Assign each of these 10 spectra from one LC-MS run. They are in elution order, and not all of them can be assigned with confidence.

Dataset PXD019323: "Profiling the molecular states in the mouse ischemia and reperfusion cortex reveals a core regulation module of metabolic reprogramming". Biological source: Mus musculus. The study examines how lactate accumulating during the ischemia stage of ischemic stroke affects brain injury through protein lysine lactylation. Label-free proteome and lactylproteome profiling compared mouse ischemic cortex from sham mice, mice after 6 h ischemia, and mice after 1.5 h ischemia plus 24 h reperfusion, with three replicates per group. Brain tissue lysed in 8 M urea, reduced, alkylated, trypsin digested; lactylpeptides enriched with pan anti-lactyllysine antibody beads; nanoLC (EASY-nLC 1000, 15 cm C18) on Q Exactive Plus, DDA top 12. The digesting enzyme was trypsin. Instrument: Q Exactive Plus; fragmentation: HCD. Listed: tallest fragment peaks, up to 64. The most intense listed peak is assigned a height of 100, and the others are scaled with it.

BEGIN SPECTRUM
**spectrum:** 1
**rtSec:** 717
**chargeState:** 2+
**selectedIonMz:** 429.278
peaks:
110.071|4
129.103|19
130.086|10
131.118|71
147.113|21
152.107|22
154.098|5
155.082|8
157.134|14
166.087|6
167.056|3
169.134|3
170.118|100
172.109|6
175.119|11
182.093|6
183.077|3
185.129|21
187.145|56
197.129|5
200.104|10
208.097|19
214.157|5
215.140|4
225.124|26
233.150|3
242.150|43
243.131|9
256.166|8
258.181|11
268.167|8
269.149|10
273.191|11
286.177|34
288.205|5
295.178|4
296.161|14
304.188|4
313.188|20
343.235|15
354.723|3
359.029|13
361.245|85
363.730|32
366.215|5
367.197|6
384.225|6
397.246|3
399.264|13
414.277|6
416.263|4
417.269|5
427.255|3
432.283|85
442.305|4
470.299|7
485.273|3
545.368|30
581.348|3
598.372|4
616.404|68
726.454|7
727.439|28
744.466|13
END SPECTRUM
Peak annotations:
y1 147.113
y2 361.245
y3 432.283
y4 545.368
y4²⁺ 273.191
y5 616.404
y6 744.466
b2 242.150
b3 313.188
y1-H2O 129.103
y1-NH3 130.086
y2-H2O 343.235
y6-NH3 727.439
b2-NH3 225.124
b3-H2O 295.178
b3-NH3 296.161
a2 214.157
int. AI-CO 157.134
int. QA-CO 172.109
int. AI 185.129
int. QA 200.104
int. AIA 256.166
int. AK[hydroxyisobutyryl]-CO 258.181
int. AK[hydroxyisobutyryl] 286.177
int. QAIA 384.225
int. IAK[hydroxyisobutyryl] 399.264
int. AIAK[hydroxyisobutyryl] 470.299
Potential peptides:
  IQAIAK[hydroxyisobutyryl]K (probable)
Chemical formula: C39H72N10O11
Matched intensity: 57%
Measured neutral mass: 856.541 Da

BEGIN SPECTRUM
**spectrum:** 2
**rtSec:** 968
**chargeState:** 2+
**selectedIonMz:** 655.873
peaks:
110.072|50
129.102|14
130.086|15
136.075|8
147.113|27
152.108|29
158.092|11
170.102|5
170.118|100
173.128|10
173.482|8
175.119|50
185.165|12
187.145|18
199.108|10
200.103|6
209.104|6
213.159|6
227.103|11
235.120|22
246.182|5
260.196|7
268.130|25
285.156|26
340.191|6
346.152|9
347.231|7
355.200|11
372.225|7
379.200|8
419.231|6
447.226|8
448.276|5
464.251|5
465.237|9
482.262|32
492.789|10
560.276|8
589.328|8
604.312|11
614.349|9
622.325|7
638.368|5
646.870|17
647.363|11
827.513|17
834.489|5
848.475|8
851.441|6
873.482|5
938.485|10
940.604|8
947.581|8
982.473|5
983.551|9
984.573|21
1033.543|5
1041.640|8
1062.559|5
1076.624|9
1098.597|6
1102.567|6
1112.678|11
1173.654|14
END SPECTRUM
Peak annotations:
y1 147.113
y2 260.196
y3 347.231
y4 448.276
y7 834.489
y8 947.581
y9 1076.624
b2 235.120
y1-H2O 129.102
y1-NH3 130.086
b3-H2O 346.152
b9-H2O 1033.543
precursor-H2O²⁺ 646.870
precursor-NH3²⁺ 647.363
int. PEL 340.191
imm. H 110.072
Potential peptides:
  HPELTK[hydroxyisobutyryl]ATSLK (probable)
Chemical formula: C58H99N15O19
Matched intensity: 26%
Measured neutral mass: 1309.731 Da

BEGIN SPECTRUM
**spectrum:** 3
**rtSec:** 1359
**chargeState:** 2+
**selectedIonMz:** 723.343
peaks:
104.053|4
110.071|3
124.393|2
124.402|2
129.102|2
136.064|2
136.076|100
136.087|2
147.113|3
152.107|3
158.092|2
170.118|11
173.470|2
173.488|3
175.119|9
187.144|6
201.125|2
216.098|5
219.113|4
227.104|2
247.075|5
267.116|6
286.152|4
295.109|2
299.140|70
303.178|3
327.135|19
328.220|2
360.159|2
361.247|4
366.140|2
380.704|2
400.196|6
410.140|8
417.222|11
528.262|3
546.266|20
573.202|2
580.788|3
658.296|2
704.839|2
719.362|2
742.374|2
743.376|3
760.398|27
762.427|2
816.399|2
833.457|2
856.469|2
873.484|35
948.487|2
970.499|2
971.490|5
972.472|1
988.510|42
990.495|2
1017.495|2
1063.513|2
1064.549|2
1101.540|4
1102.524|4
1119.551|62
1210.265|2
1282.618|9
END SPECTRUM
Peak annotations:
y1 175.119
y2 303.178
y3 417.222
y4 546.266
y5 760.398
y5²⁺ 380.704
y6 873.484
y7 988.510
y8 1119.551
y9 1282.618
b2 327.135
b4 573.202
y1-NH3 158.092
y2-NH3 286.152
y3-NH3 400.196
y5-NH3 743.376
y7-H2O 970.499
y7-NH3 971.490
y8-H2O 1101.540
y8-NH3 1102.524
a2 299.140
int. MD 247.075
int. MDL 360.159
int. YMD 410.140
imm. M 104.053
imm. Y 136.076
Potential peptides:
  YYMDLK[hydroxyisobutyryl]ENQR (probable)
Chemical formula: C63H96N16O21S
Matched intensity: 82%
Measured neutral mass: 1444.671 Da

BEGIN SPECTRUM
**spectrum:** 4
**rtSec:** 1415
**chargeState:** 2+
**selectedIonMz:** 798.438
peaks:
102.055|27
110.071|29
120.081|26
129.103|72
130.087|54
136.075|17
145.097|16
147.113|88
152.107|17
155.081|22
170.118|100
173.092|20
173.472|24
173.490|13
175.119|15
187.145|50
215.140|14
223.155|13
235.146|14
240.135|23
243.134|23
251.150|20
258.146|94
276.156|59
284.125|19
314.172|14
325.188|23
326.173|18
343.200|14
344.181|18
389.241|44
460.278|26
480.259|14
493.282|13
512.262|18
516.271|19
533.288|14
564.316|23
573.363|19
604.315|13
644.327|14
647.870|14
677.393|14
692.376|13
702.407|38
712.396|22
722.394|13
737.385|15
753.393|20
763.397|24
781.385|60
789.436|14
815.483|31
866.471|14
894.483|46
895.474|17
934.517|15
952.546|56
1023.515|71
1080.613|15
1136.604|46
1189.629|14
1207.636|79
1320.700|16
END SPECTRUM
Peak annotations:
y1 147.113
y2 276.156
y3 389.241
y4 460.278
y5 573.363
y6 702.407
y7 815.483
y8 952.546
y9 1080.613
y10²⁺ 647.870
y11²⁺ 712.396
b2 173.092
b4 516.271
b5 644.327
b6 781.385
b7 894.483
b8 1023.515
b8²⁺ 512.262
b9 1136.604
b10 1207.636
b10²⁺ 604.315
y1-H2O 129.103
y1-NH3 130.087
y2-H2O 258.146
b2-H2O 155.081
b3-H2O 284.125
b10-H2O 1189.629
a2 145.097
a6 753.393
a7 866.471
precursor-H2O²⁺ 789.436
int. IE-CO 215.140
int. HI-CO 223.155
int. IE 243.134
int. HI 251.150
int. ELA 314.172
int. EK[hydroxyisobutyryl]-H2O 326.173
int. K[hydroxyisobutyryl]Q 343.200
int. EK[hydroxyisobutyryl] 344.181
int. K[hydroxyisobutyryl]QH 480.259
int. HIEL 493.282
imm. E 102.055
imm. H 110.071
Potential peptides:
  ATEK[hydroxyisobutyryl]QHIELALEK (probable)
Chemical formula: C70H118N18O24
Matched intensity: 74%
Measured neutral mass: 1594.861 Da

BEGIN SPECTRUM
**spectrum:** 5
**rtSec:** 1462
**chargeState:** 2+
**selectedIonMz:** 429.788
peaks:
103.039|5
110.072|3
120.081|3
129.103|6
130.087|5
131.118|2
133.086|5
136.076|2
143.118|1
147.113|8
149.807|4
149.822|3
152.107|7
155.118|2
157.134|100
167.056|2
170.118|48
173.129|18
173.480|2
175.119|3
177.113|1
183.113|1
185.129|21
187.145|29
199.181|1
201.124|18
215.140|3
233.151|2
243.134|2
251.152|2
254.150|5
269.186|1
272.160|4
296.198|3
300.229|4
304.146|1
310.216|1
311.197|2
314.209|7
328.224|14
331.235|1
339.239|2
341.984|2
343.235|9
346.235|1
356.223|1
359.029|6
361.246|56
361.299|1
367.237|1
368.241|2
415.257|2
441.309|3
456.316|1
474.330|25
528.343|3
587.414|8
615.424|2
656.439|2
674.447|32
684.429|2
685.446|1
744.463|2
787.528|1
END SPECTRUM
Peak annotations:
y1 147.113
y2 361.246
y3 474.330
y4 587.414
y5 674.447
y6 787.528
b2 185.129
b3 272.160
y1-H2O 129.103
y1-NH3 130.087
y2-H2O 343.235
y3-H2O 456.316
y5-H2O 656.439
b3-H2O 254.150
b4-H2O 367.237
a2 157.134
int. LS-CO 173.129
int. LS-H2O 183.113
int. LS 201.124
int. LSL-H2O 296.198
int. LK[hydroxyisobutyryl]-CO 300.229
int. LSL 314.209
int. LK[hydroxyisobutyryl] 328.224
int. LLK[hydroxyisobutyryl] 441.309
int. SLLK[hydroxyisobutyryl] 528.343
Potential peptides:
  ALSLLK[hydroxyisobutyryl]K (probable)
Chemical formula: C40H75N9O11
Matched intensity: 68%
Measured neutral mass: 857.561 Da

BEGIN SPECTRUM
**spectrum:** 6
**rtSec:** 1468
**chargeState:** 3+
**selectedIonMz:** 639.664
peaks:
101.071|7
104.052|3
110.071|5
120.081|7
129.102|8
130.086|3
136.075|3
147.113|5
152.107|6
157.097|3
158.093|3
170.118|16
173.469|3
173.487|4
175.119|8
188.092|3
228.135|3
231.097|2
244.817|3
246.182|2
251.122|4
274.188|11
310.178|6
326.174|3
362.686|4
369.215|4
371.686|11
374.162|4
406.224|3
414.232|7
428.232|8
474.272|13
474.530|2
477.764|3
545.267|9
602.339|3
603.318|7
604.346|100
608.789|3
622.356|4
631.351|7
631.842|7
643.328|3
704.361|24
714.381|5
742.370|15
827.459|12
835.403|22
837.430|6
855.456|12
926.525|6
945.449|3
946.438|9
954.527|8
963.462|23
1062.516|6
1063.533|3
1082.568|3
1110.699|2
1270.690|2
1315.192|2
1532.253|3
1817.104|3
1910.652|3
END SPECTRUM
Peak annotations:
y1 175.119
y2 274.188
y4 474.272
y5 603.318
y6 704.361
y7 835.403
y8 963.462
y9 1062.516
b3 374.162
b6 742.370
b6²⁺ 371.686
b7 855.456
b7²⁺ 428.232
b8 954.527
b8²⁺ 477.764
b9 1082.568
y1-NH3 158.093
y8-H2O 945.449
y8-NH3 946.438
b6-H2O²⁺ 362.686
a7 827.459
a8 926.525
int. VQ 228.135
int. TE 231.097
int. PGK[hydroxyisobutyryl] 369.215
imm. Q 101.071
imm. M 104.052
Potential peptides:
  GC[Carbamidomethyl]RPGK[hydroxyisobutyryl]IVQMTEAEVR (probable)
Chemical formula: C79H137N25O26S2
Matched intensity: 47%
Measured neutral mass: 1915.970 Da

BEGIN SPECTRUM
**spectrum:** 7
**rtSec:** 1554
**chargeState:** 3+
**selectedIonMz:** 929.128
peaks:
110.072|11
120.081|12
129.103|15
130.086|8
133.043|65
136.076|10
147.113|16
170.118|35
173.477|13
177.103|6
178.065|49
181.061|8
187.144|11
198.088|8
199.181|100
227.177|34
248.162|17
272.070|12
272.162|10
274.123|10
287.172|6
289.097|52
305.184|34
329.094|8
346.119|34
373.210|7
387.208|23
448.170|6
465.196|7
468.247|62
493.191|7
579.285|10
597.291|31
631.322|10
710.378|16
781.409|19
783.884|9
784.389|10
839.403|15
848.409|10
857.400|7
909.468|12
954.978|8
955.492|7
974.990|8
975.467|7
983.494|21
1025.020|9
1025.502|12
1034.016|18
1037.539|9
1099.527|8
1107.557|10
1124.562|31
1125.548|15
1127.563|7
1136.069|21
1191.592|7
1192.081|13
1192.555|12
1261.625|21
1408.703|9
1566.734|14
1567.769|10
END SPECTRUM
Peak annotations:
y1 147.113
y2 248.162
y3 305.184
y4 468.247
y5 597.291
y6 710.378
y7 781.409
y8 909.468
y9 1037.539
y10 1124.562
y11 1261.625
y11²⁺ 631.322
y12 1408.703
y14²⁺ 783.884
y16²⁺ 954.978
y17²⁺ 983.494
y18²⁺ 1034.016
y19²⁺ 1107.557
y20²⁺ 1136.069
b2 227.177
b3 387.208
y1-H2O 129.103
y1-NH3 130.086
y3-H2O 287.172
y5-H2O 579.285
y15-NH3²⁺ 839.403
y17-NH3²⁺ 974.990
y18-H2O²⁺ 1025.020
y18-NH3²⁺ 1025.502
y20-NH3²⁺ 1127.563
y21-NH3²⁺ 1191.592
a2 199.181
int. GK[hydroxyisobutyryl] 272.162
int. IC[Carbamidomethyl] 274.123
int. C[Carbamidomethyl]Q 289.097
int. C[Carbamidomethyl]QG 346.119
int. TGK[hydroxyisobutyryl] 373.210
int. C[Carbamidomethyl]QGF 493.191
imm. H 110.072
imm. F 120.081
imm. C(cam) 133.043
imm. Y 136.076
y14²⁺ iso1 784.389
Potential peptides:
  IIC[Carbamidomethyl]QGFTGK[hydroxyisobutyryl]QGTFHSQQALEYGTK (probable)
Chemical formula: C123H189N33O39S
Matched intensity: 76%
Measured neutral mass: 2784.362 Da

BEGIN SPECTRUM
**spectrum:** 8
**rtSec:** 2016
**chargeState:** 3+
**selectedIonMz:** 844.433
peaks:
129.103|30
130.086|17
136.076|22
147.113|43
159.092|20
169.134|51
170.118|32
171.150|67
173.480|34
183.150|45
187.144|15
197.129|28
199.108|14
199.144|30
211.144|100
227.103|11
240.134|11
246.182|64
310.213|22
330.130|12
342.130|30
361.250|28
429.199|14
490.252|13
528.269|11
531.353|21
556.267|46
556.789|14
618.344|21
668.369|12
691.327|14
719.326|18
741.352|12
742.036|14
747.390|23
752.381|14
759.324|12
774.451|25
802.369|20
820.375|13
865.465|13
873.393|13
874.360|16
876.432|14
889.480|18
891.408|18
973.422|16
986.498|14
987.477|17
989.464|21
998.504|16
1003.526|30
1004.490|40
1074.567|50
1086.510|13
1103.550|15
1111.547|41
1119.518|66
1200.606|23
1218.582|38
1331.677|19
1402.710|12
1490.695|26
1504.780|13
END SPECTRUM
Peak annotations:
y1 147.113
y2 246.182
y4 490.252
y5 618.344
y6 747.390
y7 876.432
y8 1004.490
y9 1119.518
y10 1218.582
y11 1331.677
y12 1402.710
y13²⁺ 752.381
y18²⁺ 1111.547
b2 211.144
b3 310.213
b7 865.465
b10 1200.606
y1-H2O 129.103
y1-NH3 130.086
a2 183.150
int. PV-CO 169.134
int. PV 197.129
int. PE-CO 199.108
int. PE 227.103
int. PED 342.130
int. PEDK[hydroxyisobutyryl]Y 719.326
int. PEDK[hydroxyisobutyryl]YT 820.375
imm. Y 136.076
Potential peptides:
  IPVPEDK[hydroxyisobutyryl]YTALVDQEEKEDVK (probable)
Chemical formula: C112H179N25O41
Matched intensity: 53%
Measured neutral mass: 2530.277 Da

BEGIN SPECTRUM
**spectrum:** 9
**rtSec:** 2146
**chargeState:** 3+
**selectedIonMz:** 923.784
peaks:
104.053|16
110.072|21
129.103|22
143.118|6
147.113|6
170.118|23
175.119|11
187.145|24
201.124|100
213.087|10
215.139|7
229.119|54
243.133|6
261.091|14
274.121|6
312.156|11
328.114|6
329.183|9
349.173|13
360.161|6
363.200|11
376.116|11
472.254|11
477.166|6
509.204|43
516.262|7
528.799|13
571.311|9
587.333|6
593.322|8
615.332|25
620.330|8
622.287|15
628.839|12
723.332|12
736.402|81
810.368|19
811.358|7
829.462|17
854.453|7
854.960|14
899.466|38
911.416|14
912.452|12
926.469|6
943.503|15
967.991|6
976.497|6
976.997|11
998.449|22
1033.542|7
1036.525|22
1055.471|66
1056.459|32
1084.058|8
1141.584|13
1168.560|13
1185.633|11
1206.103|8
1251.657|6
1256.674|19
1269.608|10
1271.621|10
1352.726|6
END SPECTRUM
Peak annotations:
y1 175.119
y3 363.200
y6 736.402
y7 899.466
y8 1036.525
y13²⁺ 854.453
y15²⁺ 976.497
b2 229.119
b3 360.161
y15-NH3²⁺ 967.991
a2 201.124
int. MED 376.116
int. MEDT 477.166
imm. M 104.053
imm. H 110.072
y13²⁺ iso1 854.960
y15²⁺ iso1 976.997
Potential peptides:
  DIMEDTIEDKLDTK[hydroxyisobutyryl]HYPYISTR (outside chance)
  DIMEDTIEDK[hydroxyisobutyryl]LDTKHYPYISTR (outside chance)
Measured neutral mass: 2768.330 Da

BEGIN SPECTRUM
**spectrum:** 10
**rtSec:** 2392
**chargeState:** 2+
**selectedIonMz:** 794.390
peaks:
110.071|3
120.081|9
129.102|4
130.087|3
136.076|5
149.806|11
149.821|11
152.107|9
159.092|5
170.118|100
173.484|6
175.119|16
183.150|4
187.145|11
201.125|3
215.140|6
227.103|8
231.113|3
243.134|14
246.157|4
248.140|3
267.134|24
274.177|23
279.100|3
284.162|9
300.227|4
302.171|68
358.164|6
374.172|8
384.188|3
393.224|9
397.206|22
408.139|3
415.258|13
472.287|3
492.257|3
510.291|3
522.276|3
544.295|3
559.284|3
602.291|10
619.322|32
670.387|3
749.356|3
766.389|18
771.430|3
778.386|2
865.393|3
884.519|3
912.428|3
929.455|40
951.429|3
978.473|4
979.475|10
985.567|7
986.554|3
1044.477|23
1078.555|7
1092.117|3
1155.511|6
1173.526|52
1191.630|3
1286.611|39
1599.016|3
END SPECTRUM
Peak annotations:
y1 175.119
y2 246.157
y3 393.224
y4 522.276
y5 619.322
y6 766.389
y7 929.455
y8 1044.477
y9 1173.526
y10 1286.611
b2 302.171
b3 415.258
b4 544.295
y5-NH3 602.291
y6-NH3 749.356
y7-NH3 912.428
y9-H2O 1155.511
b2-H2O 284.162
a2 274.177
int. IE-CO 215.140
int. PE 227.103
int. IE 243.134
int. DY 279.100
int. IED 358.164
int. FPE 374.172
int. EDY 408.139
imm. F 120.081
imm. Y 136.076
Potential peptides:
  SK[hydroxyisobutyryl]IEDYFPEFAR (probable)
Chemical formula: C74H106N16O23
Matched intensity: 60%
Measured neutral mass: 1586.765 Da